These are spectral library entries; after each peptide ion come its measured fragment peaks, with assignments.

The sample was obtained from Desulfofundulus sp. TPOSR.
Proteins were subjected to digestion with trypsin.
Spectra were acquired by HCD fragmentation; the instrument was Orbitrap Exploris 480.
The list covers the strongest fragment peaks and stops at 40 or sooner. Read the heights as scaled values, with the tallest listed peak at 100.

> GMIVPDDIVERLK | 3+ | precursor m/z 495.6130
x=113.071 y=40
x=129.103 y=2 = y1-H2O
x=147.114 y=2 = y1
x=161.075 y=23 = a2
x=185.092 y=3 = internal PD-CO
x=185.166 y=15 = internal IV-CO
x=189.070 y=13 = b2
x=213.088 y=6 = internal PD
x=213.161 y=6 = internal IV
x=217.138 y=2
x=257.134 y=2
x=302.154 y=9 = b3
x=328.115 y=12 = internal PDD
x=362.206 y=1
x=413.207 y=6
x=416.299 y=3 = y3
x=427.182 y=2 = internal VPDD
x=436.766 y=6 = y7^2
x=441.200 y=4 = internal PDDI
x=478.757 y=2
x=512.278 y=2
x=527.333 y=1 = y4-H2O
x=533.801 y=6 = y9-H2O^2
x=540.268 y=2 = internal PDDIV
x=542.806 y=100 = y9^2
x=545.342 y=8 = y4
x=592.341 y=21 = y10^2
x=611.888 y=3
x=612.394 y=4
x=644.412 y=19 = y5
x=648.879 y=4 = y11^2
x=693.423 y=3
x=693.926 y=5
x=757.497 y=8 = y6
x=825.415 y=1
x=872.523 y=12 = y7
x=938.501 y=2
x=956.509 y=2
x=987.551 y=15 = y8
x=1084.605 y=19 = y9
Conf.: 99%